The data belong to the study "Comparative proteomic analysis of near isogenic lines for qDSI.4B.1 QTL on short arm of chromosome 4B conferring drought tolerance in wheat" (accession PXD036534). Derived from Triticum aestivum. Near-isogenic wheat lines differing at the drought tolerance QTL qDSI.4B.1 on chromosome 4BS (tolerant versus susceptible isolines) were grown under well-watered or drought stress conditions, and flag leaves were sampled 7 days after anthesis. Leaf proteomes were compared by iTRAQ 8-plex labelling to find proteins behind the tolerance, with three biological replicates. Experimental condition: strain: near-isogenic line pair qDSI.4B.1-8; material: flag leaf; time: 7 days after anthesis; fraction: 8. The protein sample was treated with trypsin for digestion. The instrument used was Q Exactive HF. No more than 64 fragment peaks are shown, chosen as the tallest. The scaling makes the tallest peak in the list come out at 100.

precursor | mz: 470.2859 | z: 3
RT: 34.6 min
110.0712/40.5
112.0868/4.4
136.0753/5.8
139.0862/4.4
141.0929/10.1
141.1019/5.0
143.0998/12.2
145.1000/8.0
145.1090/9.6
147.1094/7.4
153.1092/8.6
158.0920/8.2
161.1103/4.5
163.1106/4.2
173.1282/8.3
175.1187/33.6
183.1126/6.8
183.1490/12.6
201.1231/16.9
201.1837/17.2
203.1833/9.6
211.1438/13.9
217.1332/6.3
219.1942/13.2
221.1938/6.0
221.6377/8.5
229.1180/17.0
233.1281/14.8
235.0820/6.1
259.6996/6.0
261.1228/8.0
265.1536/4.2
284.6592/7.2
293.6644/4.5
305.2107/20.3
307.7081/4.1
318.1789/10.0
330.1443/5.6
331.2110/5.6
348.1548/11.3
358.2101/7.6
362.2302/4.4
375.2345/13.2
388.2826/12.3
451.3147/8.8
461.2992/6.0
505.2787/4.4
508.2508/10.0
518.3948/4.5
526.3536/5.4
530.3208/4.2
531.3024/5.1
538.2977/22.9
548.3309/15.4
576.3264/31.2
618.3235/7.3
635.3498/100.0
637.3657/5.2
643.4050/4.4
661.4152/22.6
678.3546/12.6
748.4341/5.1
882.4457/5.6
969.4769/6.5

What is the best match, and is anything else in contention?
IDK(itraq8)LPYSIR
Posterior probability: 0.99
Could also be: none found

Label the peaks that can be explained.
{"immonium R-NH3": 112.0868, "immonium Y": 136.0753, "y1-NH3": 158.0920, "y1": 175.1187, "a2": 201.1231, "b2": 229.1180, "intact tag": 305.2107, "y5(2+)": 318.1789, "int. PYS-H2O": 330.1443, "b3(2+)": 331.2110, "int. PYS": 348.1548, "y3-NH3": 358.2101, "y3": 375.2345, "y4": 538.2977, "y5-NH3": 618.3235, "y5": 635.3498, "b3-H2O": 643.4050, "b3": 661.4152, "y6": 748.4341}

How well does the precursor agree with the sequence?
The m/z calculates to 470.2870, so the error is -2.4 ppm.

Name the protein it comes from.
Aconitate hydratase (LOC123139919, A0A3B6PT84), residues 113 to 121 (not unique: other genes encoding it, 3).

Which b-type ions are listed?
b2 and b3.